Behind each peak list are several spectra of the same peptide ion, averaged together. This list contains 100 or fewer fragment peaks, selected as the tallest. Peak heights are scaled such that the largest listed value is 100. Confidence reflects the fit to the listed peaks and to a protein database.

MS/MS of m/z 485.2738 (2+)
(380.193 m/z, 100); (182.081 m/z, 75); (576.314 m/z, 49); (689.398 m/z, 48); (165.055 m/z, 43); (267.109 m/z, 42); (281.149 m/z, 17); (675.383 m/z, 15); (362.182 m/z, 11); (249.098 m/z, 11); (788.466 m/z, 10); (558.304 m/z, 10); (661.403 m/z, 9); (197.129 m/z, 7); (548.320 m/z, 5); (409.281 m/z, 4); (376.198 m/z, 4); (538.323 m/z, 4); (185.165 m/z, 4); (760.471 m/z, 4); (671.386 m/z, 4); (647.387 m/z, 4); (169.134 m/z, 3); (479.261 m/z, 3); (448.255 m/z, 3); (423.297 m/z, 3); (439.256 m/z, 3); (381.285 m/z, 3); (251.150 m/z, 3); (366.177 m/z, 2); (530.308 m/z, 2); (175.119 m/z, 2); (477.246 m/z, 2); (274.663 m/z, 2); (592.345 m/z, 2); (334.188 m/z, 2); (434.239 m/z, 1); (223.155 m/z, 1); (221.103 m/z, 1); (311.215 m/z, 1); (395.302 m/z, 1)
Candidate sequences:
1) EHIPVLVY (99%)
Bond coverage: 6 of 7
Source protein: Phosphopentomutase (deoB, P0A6K6)
Protein's organism: Escherichia coli
Order taken from the database: E1-H2
Marked peaks:
380.193 b3
182.081 y1
576.314 b5
689.398 b6
267.109 b2
281.149 y2
362.182 b3-H2O
249.098 b2-H2O
788.466 b7
558.304 b5-H2O
661.403 a6
197.129 int(PV)
548.320 a5
409.281 int(PVLV)
760.471 a7
671.386 b6-H2O
169.134 int(PV-CO)
423.297 int(IPVL)
251.150 int(HI)
477.246 b4
223.155 int(HI-CO)

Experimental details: Species: Escherichia coli. Peptides were fragmented with HCD.